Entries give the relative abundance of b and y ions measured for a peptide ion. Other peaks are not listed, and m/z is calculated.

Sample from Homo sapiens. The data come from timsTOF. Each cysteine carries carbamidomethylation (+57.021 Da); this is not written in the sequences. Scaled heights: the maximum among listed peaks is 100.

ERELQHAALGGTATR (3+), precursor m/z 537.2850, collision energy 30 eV
954.512:10 = y10
935.469:19 = b8
864.432:16 = b7
817.453:11 = y9
793.395:12 = b6
746.416:20 = y8
740.903:16 = y14++
675.378:11 = y7
656.336:100 = b5
562.294:28 = y6
528.278:15 = b4
505.273:11 = y5
477.759:24 = y10++
468.238:14 = b8++
448.251:13 = y4
432.720:17 = b7++
415.194:8 = b3
397.201:45 = b6++
347.204:16 = y3
276.167:16 = y2

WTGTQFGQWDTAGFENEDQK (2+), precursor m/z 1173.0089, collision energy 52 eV
1253.528:76 = y11
1138.501:100 = y10
1037.453:42 = y9
966.416:53 = y8
762.326:35 = y6
721.330:50 = b6
519.241:45 = y4
288.134:60 = b2

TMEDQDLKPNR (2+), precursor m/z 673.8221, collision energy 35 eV
1114.549:51 = y9
985.506:38 = y8
870.479:58 = y7
833.335:63 = b7
742.421:29 = y6
720.250:71 = b6
627.394:46 = y5
605.224:77 = b5
514.310:48 = y4
477.165:37 = b4
386.215:40 = y3
233.095:100 = b2

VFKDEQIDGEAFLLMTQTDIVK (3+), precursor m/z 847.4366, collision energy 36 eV
1492.732:21 = b13
1048.571:55 = y9
935.487:21 = y8
860.451:66 = b7
804.446:48 = y7
803.412:68 = b14++
747.367:47 = b6
703.398:39 = y6
690.328:91 = b12++
616.793:87 = b11++
474.292:60 = y4
246.181:100 = y2

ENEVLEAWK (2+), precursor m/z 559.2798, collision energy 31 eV
988.510:37 = y8
874.467:18 = y7
785.368:36 = b7
745.424:48 = y6
714.330:19 = b6
646.356:93 = y5
533.272:100 = y4
472.204:32 = b4
404.229:53 = y3
373.135:31 = b3
333.192:24 = y2

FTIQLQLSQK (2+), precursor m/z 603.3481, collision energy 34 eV
1058.620:53 = y9
957.573:64 = y8
844.493:87 = b7
844.489:81 = y7
716.430:97 = y6
603.350:11 = b5
603.346:18 = y5
490.266:69 = b4
475.287:100 = y4
362.207:79 = b3
362.203:70 = y3

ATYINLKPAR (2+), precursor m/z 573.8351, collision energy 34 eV
974.578:37 = y8
811.515:73 = y7
698.431:100 = y6
676.366:44 = b6
584.388:62 = y5
563.282:41 = b5
471.304:73 = y4
449.239:23 = b4
343.209:54 = y3
336.155:40 = b3

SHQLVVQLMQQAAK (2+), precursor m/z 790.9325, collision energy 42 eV
1356.767:60 = y12
1228.708:80 = y11
1016.556:70 = y9
917.487:27 = y8
905.520:70 = b8
792.436:64 = b7
789.429:71 = y7
676.345:21 = y6
664.378:100 = b6
565.309:94 = b5
466.241:49 = b4
417.246:46 = y4

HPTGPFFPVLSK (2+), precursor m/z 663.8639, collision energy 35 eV
1189.662:46 = y11
1093.583:21 = b10
1092.609:29 = y10
991.561:39 = y9
980.499:40 = b9
934.540:38 = y8
837.487:38 = y7
784.378:100 = b7
690.419:70 = y6
637.309:49 = b6
543.350:50 = y5
393.188:67 = b4
235.119:61 = b2
234.145:63 = y2